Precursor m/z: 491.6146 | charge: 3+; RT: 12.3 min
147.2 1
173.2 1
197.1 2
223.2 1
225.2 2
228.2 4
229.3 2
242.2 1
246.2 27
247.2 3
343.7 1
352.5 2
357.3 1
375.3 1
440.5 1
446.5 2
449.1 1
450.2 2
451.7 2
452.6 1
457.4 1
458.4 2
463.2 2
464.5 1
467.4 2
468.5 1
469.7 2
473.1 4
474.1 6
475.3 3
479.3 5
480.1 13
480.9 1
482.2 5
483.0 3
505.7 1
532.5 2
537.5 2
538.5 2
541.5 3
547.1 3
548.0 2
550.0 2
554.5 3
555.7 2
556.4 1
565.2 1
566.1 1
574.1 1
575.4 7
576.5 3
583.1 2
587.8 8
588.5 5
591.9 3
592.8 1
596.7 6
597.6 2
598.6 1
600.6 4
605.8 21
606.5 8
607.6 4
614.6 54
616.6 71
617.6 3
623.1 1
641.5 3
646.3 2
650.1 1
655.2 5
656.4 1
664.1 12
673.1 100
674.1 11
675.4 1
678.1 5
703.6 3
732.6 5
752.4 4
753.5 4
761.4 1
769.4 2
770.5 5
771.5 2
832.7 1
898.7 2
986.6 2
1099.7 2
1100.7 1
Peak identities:
ion	m/z
y2-H2O	228.2
y2	246.2
b5	467.4
b6	554.5
y5	575.4
y5 iso1	576.5
y11++	587.8
b12-H2O++ or b12-NH3++	605.8
b12++	614.6
y12++	616.6
b7	641.5
b13++ or y13-H2O++	664.1
y13++	673.1
y6	703.6
b8-H2O	752.4
b8	770.5
b8 iso1	771.5
Proposed sequence: KLGPASSEKTVEVK
Confidence: 0.99
PTMs: none; Formula: C64H113N17O22; Error: -1.8 ppm; Share of listed intensity explained: 63%; Backbone bonds with an ion: 9 of 13; Organism: Bacillus subtilis; Precursor neutral mass: 1471.822 Da; Order not fixed by the main ion series: P4-A5, T10-E12, V13-K14

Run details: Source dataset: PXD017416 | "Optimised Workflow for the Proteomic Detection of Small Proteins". Source species: Bacillus subtilis subsp. subtilis str. 168. Conditions of this sample: strain: 168 trp+; material: cells (intracellular proteins); extract: Arg-C digest; method: LTQ Orbitrap Elite, CID. Spectra were acquired by CID fragmentation. Low-resolution MS/MS; allow 0.5 m/z on fragment masses.